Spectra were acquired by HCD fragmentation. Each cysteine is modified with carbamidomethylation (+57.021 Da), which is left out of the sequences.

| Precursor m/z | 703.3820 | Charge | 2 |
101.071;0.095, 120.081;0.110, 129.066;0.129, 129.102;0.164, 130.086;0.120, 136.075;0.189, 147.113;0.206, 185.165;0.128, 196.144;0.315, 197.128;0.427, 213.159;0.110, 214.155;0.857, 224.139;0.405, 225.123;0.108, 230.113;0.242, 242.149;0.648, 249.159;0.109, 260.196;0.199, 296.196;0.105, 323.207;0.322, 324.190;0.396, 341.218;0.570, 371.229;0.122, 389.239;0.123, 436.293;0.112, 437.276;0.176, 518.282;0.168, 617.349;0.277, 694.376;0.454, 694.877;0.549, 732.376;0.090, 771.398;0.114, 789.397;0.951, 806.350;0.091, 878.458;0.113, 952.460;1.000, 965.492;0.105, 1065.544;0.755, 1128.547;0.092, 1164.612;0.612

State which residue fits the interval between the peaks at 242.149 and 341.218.
The spacing of 99.069 matches valine (V), whose residue mass is 99.068.

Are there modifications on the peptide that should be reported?
None.

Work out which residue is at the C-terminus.
K, that is, lysine.

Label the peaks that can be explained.
m/z 147.113: y1
m/z 260.196: y2
m/z 389.239: y3
m/z 518.282: y4
m/z 617.349: y5
m/z 732.376: y6
m/z 789.397: y7
m/z 952.460: y8
m/z 1065.544: y9
m/z 1164.612: y10
m/z 242.149: b2
m/z 341.218: b3
m/z 129.102: y1-18
m/z 130.086: y1-17
m/z 371.229: y3-18
m/z 224.139: b2-18
m/z 225.123: b2-17
m/z 323.207: b3-18
m/z 324.190: b3-17
m/z 436.293: b4-18
m/z 437.276: b4-17
m/z 771.398: b7-18
m/z 1128.547: b10-18
m/z 101.071: a1
m/z 214.155: a2
m/z 694.376: p-18^2
m/z 185.165: int. LV-28
m/z 213.159: int. LV
m/z 136.075: imm. Y
m/z 694.877: p-18^2+i

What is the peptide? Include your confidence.
QLVLYGDVEELK
Match probability: 99%

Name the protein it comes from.
Cytoskeleton-associated protein 4 (CKAP4, Q07065), residues 479 to 490.